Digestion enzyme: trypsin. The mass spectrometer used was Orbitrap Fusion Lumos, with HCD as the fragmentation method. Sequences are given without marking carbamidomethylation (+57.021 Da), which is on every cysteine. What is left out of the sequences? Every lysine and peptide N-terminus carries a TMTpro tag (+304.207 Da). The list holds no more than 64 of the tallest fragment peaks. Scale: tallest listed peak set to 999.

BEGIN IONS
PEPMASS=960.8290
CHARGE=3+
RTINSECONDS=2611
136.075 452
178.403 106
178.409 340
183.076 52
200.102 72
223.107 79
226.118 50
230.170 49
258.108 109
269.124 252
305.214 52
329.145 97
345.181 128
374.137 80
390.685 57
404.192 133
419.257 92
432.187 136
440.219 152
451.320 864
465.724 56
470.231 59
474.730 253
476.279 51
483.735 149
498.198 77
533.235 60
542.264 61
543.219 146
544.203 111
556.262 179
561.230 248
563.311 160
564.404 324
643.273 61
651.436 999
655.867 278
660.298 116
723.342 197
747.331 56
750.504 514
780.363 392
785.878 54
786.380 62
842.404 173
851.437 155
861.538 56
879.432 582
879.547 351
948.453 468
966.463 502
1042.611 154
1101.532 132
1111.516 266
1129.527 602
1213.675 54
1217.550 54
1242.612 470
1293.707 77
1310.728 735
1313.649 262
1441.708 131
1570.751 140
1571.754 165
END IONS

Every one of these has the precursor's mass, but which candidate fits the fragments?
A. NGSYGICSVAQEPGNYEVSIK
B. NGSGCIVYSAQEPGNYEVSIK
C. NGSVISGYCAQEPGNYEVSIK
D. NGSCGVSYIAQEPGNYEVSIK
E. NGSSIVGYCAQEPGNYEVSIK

Answer: D
In terms of matched b and y ions, the counts are 16 for A, 17 for B, 16 for C, 21 for D and 16 for E.

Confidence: 0.99
Fragment annotation:
m/z 136.08: imm(Y)
m/z 200.10: internal-AQ
m/z 258.11: internal-QE
m/z 269.12: internal-PGN
m/z 305.21: whole tag
m/z 329.15: internal-AQE
m/z 419.26: b1
m/z 432.19: internal-PGNY
m/z 451.32: y1
m/z 476.28: b2
m/z 561.23: internal-PGNYE
m/z 563.31: b3
m/z 564.40: y2
m/z 651.44: y3
m/z 655.87: y9^2
m/z 660.30: internal-PGNYEV
m/z 723.34: b4
m/z 750.50: y4
m/z 780.36: b5
m/z 851.44: a6
m/z 861.54: y5-18
m/z 879.43: b6
m/z 879.55: y5
m/z 948.45: b7-18
m/z 966.46: b7
m/z 1042.61: y6
m/z 1101.53: a8
m/z 1111.52: b8-18
m/z 1129.53: b8
m/z 1213.68: y8
m/z 1242.61: b9
m/z 1293.71: y9-17
m/z 1310.73: y9
m/z 1313.65: b10
m/z 1441.71: b11
m/z 1570.75: b12
m/z 1571.75: b12+i